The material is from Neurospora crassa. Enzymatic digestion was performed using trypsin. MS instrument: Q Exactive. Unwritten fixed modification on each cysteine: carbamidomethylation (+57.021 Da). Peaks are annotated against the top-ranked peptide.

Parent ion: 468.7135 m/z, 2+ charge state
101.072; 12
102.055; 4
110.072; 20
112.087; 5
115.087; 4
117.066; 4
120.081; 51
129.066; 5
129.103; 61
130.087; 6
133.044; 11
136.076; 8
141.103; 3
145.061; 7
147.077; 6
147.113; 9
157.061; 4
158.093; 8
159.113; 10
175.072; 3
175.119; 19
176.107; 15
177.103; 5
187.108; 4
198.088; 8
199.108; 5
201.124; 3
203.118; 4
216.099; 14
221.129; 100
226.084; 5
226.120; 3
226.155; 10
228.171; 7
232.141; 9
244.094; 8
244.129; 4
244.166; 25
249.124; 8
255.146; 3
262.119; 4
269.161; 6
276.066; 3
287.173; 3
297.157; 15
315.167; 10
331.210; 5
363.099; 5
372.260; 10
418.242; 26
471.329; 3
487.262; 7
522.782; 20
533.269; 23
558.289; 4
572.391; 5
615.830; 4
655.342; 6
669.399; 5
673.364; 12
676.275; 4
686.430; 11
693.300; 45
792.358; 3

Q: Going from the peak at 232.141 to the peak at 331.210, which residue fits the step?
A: The separation is 99.069, consistent with valine (V) at residue mass 99.068.

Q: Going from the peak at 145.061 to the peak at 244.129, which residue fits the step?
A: The residue mass of valine (V) is 99.068, which matches the gap of 99.068.

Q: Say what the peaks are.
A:
* 175.119 = y1
* 232.141 = y2
* 331.210 = y3
* 418.242 = y4
* 533.269 = y5
* 693.300 = y6
* 145.061 = b2
* 244.129 = b3
* 158.093 = y1-NH3
* 676.275 = y6-NH3
* 226.120 = b3-H2O
* 117.066 = a2
* 363.099 = internal CDS
* 112.087 = immonium R-NH3
* 133.044 = immonium C(cam)

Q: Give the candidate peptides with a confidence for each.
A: {"SGVCDSVGR": "almost certain, 99%"}